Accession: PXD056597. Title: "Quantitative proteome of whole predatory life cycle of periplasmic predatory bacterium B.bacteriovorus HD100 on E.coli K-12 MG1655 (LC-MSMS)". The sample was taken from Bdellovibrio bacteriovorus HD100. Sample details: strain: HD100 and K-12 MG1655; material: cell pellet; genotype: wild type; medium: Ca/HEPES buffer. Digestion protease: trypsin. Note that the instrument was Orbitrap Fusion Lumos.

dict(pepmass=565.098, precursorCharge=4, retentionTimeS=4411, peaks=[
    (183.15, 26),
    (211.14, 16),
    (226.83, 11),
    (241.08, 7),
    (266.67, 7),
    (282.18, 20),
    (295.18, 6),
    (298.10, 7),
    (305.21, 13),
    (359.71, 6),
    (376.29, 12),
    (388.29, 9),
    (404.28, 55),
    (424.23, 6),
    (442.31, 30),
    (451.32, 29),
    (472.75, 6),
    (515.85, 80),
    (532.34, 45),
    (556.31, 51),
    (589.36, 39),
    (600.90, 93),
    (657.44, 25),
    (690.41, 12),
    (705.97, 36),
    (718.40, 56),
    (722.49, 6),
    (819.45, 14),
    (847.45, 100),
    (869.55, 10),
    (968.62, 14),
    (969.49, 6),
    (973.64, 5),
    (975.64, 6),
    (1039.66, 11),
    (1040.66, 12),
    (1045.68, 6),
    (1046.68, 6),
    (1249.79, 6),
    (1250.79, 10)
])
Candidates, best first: {"[TMTpro]-VQGEEPLAVFK[TMTpro]K[TMTpro]": "99%"}
Modifications: a TMTpro tag on the N-terminus, a TMTpro tag on K11 and a TMTpro tag on K12; Chemical formula: C86[13C]21H176N18[15N]6O27; Theoretical neutral mass: 2256.3663 Da; Explained intensity: 77%; Bonds covered: 10 of 11; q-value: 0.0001; Order not fixed by the main ion series: A8-V9
Identified fragments: {"y1 +K[TMTpro]": 451.32, "y2++ +K[TMTpro]": 442.31, "y3++ +F": 515.85, "y5++ +AV": 600.90, "y6++ +L": 657.44, "y7++ +P": 705.97, "b1 +[TMTpro]-V": 404.28, "b2 +Q": 532.34, "b3 +G": 589.36, "b4 +E": 718.40, "b5 +E": 847.45, "a1": 376.29, "a4": 690.41, "a5": 819.45, "internal PL-CO": 183.15, "internal PL": 211.14, "internal PLA": 282.18, "whole tag": 305.21}